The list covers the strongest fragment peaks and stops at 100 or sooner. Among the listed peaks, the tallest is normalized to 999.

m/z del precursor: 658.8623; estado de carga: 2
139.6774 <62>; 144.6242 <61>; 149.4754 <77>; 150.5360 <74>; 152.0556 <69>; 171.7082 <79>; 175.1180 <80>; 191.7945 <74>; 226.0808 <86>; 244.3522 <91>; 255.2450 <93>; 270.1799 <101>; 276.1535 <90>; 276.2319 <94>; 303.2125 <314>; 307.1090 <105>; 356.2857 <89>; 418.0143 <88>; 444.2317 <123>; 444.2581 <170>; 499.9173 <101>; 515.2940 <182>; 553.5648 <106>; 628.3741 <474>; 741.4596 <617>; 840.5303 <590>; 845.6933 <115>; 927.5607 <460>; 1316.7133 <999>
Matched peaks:
y(1) +R: 175.1180
y(2) +K: 303.2125
y(4) +PD: 515.2940
y(5) +L: 628.3741
y(6) +L: 741.4596
y(7) +V: 840.5303
y(8) +S: 927.5607
p: 1316.7133
Proposed peptide: SSSQSVLLPDKR
How sure: high
Modifications: none
Mass error: +0.4 ppm
Matched intensity: 66%

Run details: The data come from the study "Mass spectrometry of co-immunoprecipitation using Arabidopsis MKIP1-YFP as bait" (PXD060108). Taxon: Arabidopsis thaliana. The sample: strain: Col-0; extract: anti-YFP co-immunoprecipitate. Digestion was done with trypsin. Data acquired on Q Exactive. Fragments with a clear isotope pattern were recalculated as singly charged ions.